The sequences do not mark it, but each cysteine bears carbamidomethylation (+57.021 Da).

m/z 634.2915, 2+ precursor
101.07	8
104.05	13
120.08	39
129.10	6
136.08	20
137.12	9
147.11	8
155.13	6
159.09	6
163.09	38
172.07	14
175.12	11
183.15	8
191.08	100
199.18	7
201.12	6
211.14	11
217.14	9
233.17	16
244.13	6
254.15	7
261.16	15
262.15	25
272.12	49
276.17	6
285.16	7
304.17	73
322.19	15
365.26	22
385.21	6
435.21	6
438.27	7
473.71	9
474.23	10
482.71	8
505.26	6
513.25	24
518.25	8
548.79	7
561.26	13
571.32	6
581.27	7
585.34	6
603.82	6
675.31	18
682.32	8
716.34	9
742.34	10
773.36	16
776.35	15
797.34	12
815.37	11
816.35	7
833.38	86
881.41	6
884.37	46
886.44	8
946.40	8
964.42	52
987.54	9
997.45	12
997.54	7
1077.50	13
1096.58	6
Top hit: (carb)-FLMGTNSPDSR
Confidence in the match: confident, 99%
Intensity explained: 54% | Bonds covered: 9 of 10 | Protein's organism: Homo sapiens | Order not fixed by the main ion series: P8-D9
Assignments: 175.12 = y1, 262.15 = y2, 474.23 = y4, 561.26 = y5, 675.31 = y6, 776.35 = y7, 833.38 = y8, 964.42 = y9, 482.71 = y9^2, 1077.50 = y10, 191.08 = b1, 304.17 = b2, 435.21 = b3, 815.37 = y8-H2O, 816.35 = y8-NH3, 946.40 = y9-H2O, 473.71 = y9-H2O^2, 163.09 = a1, 276.17 = a2, 104.05 = immonium M, 120.08 = immonium F

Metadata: The sample comes from Homo sapiens. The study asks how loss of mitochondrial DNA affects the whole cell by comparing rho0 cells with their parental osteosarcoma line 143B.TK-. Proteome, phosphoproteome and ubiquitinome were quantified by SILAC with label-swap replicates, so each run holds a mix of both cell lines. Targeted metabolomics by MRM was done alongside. Sample details: material: cells; strain: 143B.TK- and its rho0 derivative (mixed); method: SILAC labelling, Q Exactive; silac mix: rho0 cells versus parental 143B.TK- cells. The protein sample was treated with trypsin for digestion. Fragmentation mode: HCD.